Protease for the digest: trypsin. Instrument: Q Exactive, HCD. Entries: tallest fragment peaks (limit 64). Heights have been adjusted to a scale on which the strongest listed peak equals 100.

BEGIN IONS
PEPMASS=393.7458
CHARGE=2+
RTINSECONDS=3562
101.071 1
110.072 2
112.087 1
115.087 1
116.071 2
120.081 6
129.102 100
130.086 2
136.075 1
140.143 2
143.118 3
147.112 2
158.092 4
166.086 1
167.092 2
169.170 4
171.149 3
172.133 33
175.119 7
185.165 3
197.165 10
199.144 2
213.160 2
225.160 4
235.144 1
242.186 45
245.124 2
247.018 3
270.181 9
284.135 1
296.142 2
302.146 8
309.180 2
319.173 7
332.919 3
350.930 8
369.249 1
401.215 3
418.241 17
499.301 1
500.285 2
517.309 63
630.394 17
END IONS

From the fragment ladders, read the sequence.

The precursor ion (m/z 393.7458, charge 2+) has a neutral mass of 785.477 Da.

y ions, from the C-terminus, starting at water plus a proton (19.018):
y1 175.119: +156.101 = R
y3 319.173: +144.054 = a gap, perhaps G + S
y4 418.241: +99.068 = V
y5 517.309: +99.068 = V
y6 630.394: +113.085 = L/I
Delta (MH+ - last y): 156.09 = V with the terminal +57.02

b series, read from the N-terminus, beginning at a proton (1.007):
b2 270.181: +269.174 = a gap, perhaps L/I + R
b3 369.249: +99.068 = V

That gives (+57.02)-VLVV[gap 144.054]R; these steps do not settle the rest. I and L are not distinguished.

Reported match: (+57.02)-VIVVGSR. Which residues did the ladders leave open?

GS accounts for the 144.054 gap (calc. 144.053).
The peptide's calculated mass is 785.476 Da.

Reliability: 0.85
Annotated peaks:
175.119	y1
319.173	y3
418.241	y4
517.309	y5
630.394	y6
270.181	b2
369.249	b3
158.092	y1-17
245.124	y2-17
302.146	y3-17
401.215	y4-17
499.301	y5-18
500.285	y5-17
129.102	a1
242.186	a2
171.149	VV-28 internal
185.165	IV-28 internal
199.144	VV internal
213.160	IV internal
112.087	immonium R-17